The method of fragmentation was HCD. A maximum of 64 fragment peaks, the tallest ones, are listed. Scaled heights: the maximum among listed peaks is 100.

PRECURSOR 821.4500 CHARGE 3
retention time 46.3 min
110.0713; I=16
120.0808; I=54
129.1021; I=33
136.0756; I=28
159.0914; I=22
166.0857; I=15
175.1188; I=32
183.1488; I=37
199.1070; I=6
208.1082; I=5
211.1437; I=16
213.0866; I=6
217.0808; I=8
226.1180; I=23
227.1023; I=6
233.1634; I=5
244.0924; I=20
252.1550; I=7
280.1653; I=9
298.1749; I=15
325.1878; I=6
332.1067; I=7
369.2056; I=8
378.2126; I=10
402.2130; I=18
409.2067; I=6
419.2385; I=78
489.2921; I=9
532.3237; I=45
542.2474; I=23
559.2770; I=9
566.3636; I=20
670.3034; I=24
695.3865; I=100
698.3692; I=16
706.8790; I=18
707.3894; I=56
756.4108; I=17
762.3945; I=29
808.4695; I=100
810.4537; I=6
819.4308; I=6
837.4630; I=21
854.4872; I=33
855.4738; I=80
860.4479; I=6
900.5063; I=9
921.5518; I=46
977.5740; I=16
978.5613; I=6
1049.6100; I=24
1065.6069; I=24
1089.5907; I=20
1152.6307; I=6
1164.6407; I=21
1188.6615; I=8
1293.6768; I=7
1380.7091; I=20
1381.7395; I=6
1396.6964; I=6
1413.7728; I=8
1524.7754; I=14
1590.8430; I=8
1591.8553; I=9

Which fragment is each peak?
110.0713 is imm H | 120.0808 is imm F | 136.0756 is imm Y | 175.1188 is y1 | 183.1488 is PI-CO internal | 208.1082 is b2-H2O | 211.1437 is PI internal | 217.0808 is SE internal | 226.1180 is b2 | 244.0924 is DQ internal | 280.1653 is TVP-H2O internal | 298.1749 is TVP internal | 332.1067 is SED internal | 378.2126 is b7-H2O++ | 402.2130 is y3-NH3 | 419.2385 is y3 | 532.3237 is y4 | 542.2474 is PLSED internal | 670.3034 is PLSEDQ internal | 695.3865 is y5 | 698.3692 is b13-H2O++ | 762.3945 is b14-H2O++ | 808.4695 is y6 | 819.4308 is b15-NH3++ | 854.4872 is b8-H2O | 855.4738 is b8-NH3 | 921.5518 is y7 | 1049.6100 is y8 | 1065.6069 is b10-NH3 | 1152.6307 is b11-NH3 | 1164.6407 is y9 | 1293.6768 is y10 | 1380.7091 is y11 | 1396.6964 is b13-NH3 | 1524.7754 is b14-NH3 | 1590.8430 is y13 | 1591.8553 is y13 M+1

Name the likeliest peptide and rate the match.
QPIPVHTVPLSEDQLLYLPFR
Reliability: secure
Other contenders: -

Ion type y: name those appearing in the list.
y1, y3, y4, y5, y6, y7, y8, y9, y10, y11 and y13.